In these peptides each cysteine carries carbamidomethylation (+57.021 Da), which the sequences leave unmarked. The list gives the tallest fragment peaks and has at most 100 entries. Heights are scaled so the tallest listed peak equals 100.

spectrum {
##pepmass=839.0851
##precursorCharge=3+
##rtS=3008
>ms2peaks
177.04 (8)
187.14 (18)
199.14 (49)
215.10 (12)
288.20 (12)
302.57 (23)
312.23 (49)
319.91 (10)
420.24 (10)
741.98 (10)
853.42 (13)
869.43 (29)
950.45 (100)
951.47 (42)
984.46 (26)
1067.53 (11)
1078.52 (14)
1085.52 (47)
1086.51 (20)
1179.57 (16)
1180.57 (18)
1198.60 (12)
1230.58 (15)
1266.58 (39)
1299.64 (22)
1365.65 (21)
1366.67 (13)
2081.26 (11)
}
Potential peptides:
  VDIDDSKTATGITLTDGTQYTATK, probability 0.90
Modified residues: none; Precursor error: -0.1 ppm; Bond coverage: 6 of 23; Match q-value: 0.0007; From protein: Glucose-methanol-choline oxidoreductase N-terminal domain-containing protein (ASPBRDRAFT_37016, A0A1L9V1G5); Protein positions: 218-241; Precursor neutral mass: 2514.233 Da; Residues whose order the peaks leave open: V1-D2, I3-I12, L14-T15, G17-Y20, T21-K24
Fragment matches: 420.24 y4, 869.43 y8, 984.46 y9, 1198.60 y11, 1299.64 y12, 215.10 b2

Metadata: The biological material was derived from Aspergillus brasiliensis CBS 101740. Sample conditions: strain: CBS 101740; material: conidia; treatment: untreated control; dose: 0 J/cm2. Digestion enzyme: trypsin. The spectra were recorded on Q Exactive HF.